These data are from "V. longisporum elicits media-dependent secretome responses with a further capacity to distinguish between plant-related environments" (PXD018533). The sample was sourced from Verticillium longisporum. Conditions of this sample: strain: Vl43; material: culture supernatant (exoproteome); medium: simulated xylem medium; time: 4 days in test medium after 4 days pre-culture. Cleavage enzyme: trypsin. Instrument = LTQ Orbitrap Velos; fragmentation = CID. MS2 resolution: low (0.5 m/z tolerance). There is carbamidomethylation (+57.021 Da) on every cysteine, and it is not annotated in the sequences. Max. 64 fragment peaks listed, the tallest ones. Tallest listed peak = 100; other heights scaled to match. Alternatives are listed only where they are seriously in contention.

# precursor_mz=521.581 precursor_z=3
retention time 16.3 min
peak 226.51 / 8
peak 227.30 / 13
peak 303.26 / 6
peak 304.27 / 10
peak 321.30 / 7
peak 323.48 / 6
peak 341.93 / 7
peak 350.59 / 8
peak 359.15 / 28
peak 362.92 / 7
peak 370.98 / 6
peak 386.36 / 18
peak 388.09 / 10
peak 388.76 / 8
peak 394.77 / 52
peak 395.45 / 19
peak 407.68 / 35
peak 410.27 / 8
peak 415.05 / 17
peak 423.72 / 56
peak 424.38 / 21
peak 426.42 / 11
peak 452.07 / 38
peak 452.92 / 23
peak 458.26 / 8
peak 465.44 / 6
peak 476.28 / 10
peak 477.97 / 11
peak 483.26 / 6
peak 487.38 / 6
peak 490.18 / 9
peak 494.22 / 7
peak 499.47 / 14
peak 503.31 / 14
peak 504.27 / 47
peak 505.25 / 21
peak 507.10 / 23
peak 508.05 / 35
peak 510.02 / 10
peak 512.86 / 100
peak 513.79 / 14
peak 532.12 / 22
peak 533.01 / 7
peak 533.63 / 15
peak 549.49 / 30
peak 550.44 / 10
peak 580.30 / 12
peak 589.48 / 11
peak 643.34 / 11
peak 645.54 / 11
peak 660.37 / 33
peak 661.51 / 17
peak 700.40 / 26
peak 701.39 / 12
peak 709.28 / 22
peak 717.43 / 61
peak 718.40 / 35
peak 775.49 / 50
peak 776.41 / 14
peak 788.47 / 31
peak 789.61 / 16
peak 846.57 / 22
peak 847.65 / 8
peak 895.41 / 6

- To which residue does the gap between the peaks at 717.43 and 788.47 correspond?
  The peaks are 71.04 apart, matching alanine (A) with residue mass 71.04.

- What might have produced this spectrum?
  KPCYPEAGQNDGVK (firm, 99%)

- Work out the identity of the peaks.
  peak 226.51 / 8 [?]
peak 227.30 / 13 [?]
peak 303.26 / 6 [y3]
peak 304.27 / 10 [?]
peak 321.30 / 7 [?]
peak 323.48 / 6 [?]
peak 341.93 / 7 [?]
peak 350.59 / 8 [?]
peak 359.15 / 28 [y7++]
peak 362.92 / 7 [?]
peak 370.98 / 6 [?]
peak 386.36 / 18 [b3]
peak 388.09 / 10 [?]
peak 388.76 / 8 [?]
peak 394.77 / 52 [y8++]
peak 395.45 / 19 [?]
peak 407.68 / 35 [?]
peak 410.27 / 8 [?]
peak 415.05 / 17 [?]
peak 423.72 / 56 [b7++]
peak 424.38 / 21 [?]
peak 426.42 / 11 [?]
peak 452.07 / 38 [b8++]
peak 452.92 / 23 [?]
peak 458.26 / 8 [?]
peak 465.44 / 6 [?]
peak 476.28 / 10 [?]
peak 477.97 / 11 [?]
peak 483.26 / 6 [?]
peak 487.38 / 6 [?]
peak 490.18 / 9 [?]
peak 494.22 / 7 [?]
peak 499.47 / 14 [?]
peak 503.31 / 14 [?]
peak 504.27 / 47 [?]
peak 505.25 / 21 [?]
peak 507.10 / 23 [?]
peak 508.05 / 35 [y10++]
peak 510.02 / 10 [?]
peak 512.86 / 100 [?]
peak 513.79 / 14 [?]
peak 532.12 / 22 [?]
peak 533.01 / 7 [?]
peak 533.63 / 15 [?]
peak 549.49 / 30 [b4]
peak 550.44 / 10 [b4 isotope]
peak 580.30 / 12 [?]
peak 589.48 / 11 [y11++]
peak 643.34 / 11 [y6-NH3]
peak 645.54 / 11 [?]
peak 660.37 / 33 [y6]
peak 661.51 / 17 [y6 isotope]
peak 700.40 / 26 [?]
peak 701.39 / 12 [?]
peak 709.28 / 22 [?]
peak 717.43 / 61 [y7]
peak 718.40 / 35 [y7 isotope]
peak 775.49 / 50 [b6]
peak 776.41 / 14 [b6 isotope]
peak 788.47 / 31 [y8]
peak 789.61 / 16 [y8 isotope]
peak 846.57 / 22 [b7]
peak 847.65 / 8 [b7 isotope]
peak 895.41 / 6 [?]

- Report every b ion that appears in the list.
  b3, b4, b6, b7 and b8.

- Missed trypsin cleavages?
  The peptide contains none.

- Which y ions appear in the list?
  y3, y6, y7, y8, y10 and y11.